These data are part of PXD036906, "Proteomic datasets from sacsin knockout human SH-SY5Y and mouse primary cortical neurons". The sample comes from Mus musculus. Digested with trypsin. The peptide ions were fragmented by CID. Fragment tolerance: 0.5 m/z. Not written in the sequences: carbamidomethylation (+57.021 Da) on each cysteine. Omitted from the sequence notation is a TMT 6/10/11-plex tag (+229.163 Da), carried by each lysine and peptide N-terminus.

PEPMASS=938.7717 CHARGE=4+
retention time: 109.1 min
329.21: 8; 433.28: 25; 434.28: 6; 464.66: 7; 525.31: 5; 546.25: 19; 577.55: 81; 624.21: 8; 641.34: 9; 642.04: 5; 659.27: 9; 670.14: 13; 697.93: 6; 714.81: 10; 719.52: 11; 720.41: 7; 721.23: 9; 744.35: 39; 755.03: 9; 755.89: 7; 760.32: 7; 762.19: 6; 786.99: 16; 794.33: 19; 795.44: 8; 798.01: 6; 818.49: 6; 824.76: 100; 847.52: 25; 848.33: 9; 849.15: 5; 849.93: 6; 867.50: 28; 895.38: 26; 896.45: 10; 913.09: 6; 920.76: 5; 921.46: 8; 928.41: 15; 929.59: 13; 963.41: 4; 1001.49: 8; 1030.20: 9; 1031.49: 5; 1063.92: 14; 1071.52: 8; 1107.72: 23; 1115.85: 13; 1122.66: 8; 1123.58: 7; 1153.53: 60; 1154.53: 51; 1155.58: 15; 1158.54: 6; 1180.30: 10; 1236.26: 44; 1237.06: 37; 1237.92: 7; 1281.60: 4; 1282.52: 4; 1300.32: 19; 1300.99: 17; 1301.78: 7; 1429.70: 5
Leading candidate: VPVVGITPSQMVANAFCSAAQLQPQPATLLGK [confident, 99%]
Chemical formula: C162[13C]8H281N41[15N]2O47S2
Theoretical neutral mass: 3751.0571 Da
Precursor mass error: +0.2 ppm
Cleavages seen: 18 of 31
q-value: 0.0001
Species: Mus musculus
Observed mass: 3751.058 Da
Order not fixed by the main ion series: P2-V3, G5-I6, P8-A13, N14-A15, S18-A20, P24-Q25, P26-A27, G31-K32
Labelled peaks:
y9++	577.55
y9	1153.53
y9 isotope	1154.53
b22++	1236.26
b7	895.38
b15++	847.52
y2	433.28
y3	546.25
b6	794.33
b23++	1300.32
y7	928.41
b20++	1115.85
b7 isotope	896.45
y4-H2O or y10++	641.34
b13++	755.03
y17++	1030.20
y4	659.27
y19++	1122.66
b16++	921.46
b6 isotope	795.44
b17++	1001.49
b4	624.21
b1	329.21
y7++	464.66
y5	760.32
y11++	697.93
y2 isotope	434.28
b3	525.31
y10	1281.60
y10 isotope	1282.52